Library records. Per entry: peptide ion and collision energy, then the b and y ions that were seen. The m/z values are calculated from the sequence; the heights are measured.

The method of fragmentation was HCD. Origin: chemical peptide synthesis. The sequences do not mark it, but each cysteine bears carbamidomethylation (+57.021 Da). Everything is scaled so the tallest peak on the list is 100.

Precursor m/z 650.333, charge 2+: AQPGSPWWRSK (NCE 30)
147.113[3] "y1"
200.103[23] "b2"
390.246[2] "y3"
430.232[7] "y6++"
473.748[5] "y7++"
502.259[2] "y8++"
550.785[100] "y9++"
576.325[3] "y4"
762.405[2] "y5"
859.457[19] "y6"
946.489[4] "y7"
1003.511[7] "y8"
1100.564[64] "y9"

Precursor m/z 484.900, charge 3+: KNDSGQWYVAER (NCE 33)
175.119[23] "y1"
237.637[3] "y4++"
243.145[3] "b2"
304.162[8] "y2"
319.169[1] "y5++"
358.172[11] "b3"
375.199[64] "y3"
408.685[2] "b7++"
445.204[2] "b4"
474.267[100] "y4"
502.226[8] "b5"
630.284[33] "b6"
637.330[65] "y5"
816.363[20] "b7"
823.410[19] "y6"
979.427[4] "b8"

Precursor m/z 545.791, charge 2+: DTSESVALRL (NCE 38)
132.102[2] "y1"
217.082[38] "b2"
288.203[18] "y2"
304.114[9] "b3"
401.287[16] "y3"
472.324[62] "y4"
571.393[34] "y5"
658.425[100] "y6"
787.467[33] "y7"
874.499[57] "y8"

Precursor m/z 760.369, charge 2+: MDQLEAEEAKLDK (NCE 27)
147.113[12] "y1"
247.075[12] "b2"
262.140[17] "y2"
375.133[84] "b3"
375.224[20] "y3"
488.217[25] "b4"
503.319[11] "y4"
516.764[2] "y9++"
573.306[6] "y10++"
574.356[15] "y5"
617.260[16] "b5"
637.335[38] "y11++"
687.316[4] "b12++"
688.297[7] "b6"
694.849[32] "y12++"
703.398[21] "y6"
817.340[5] "b7"
832.441[28] "y7"
903.478[81] "y8"
946.382[6] "b8"
1017.419[6] "b9"
1032.521[100] "y9"
1145.605[45] "y10"
1258.598[9] "b11"
1273.663[6] "y11"
1373.625[12] "b12"
1388.690[7] "y12"

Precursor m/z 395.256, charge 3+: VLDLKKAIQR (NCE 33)
175.119[86] "y1"
303.178[11] "y2"
308.200[9] "y5++"
372.248[24] "y6++"
416.262[20] "y3"
428.790[27] "y7++"
486.303[38] "y8++"
487.299[77] "y4"
542.846[33] "y9++"
615.394[100] "y5"
743.489[26] "y6"

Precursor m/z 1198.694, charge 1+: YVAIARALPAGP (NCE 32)
173.092[21] "y2"
244.129[8] "y3"
263.139[31] "b2"
334.176[88] "b3"
341.182[100] "y4"
447.260[41] "b4"
454.266[33] "y5"
518.297[41] "b5"
674.398[88] "b6"
681.404[11] "y7"
745.436[36] "b7"
752.441[12] "y8"
858.520[60] "b8"
865.525[11] "y9"
936.562[11] "y10"
1026.609[16] "b10"
1083.631[28] "b11"

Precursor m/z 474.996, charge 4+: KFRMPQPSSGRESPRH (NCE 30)
156.077[6] "y1"
330.686[6] "b5++"
370.520[12] "y10+++"
394.715[13] "b6++"
463.234[6] "y8++"
496.263[1] "y4"
506.750[7] "y9++"
541.271[10] "y14+++"
555.276[100] "y10++"
581.302[4] "b15+++"
590.294[81] "y15+++"
667.832[4] "y12++"
788.424[1] "b6"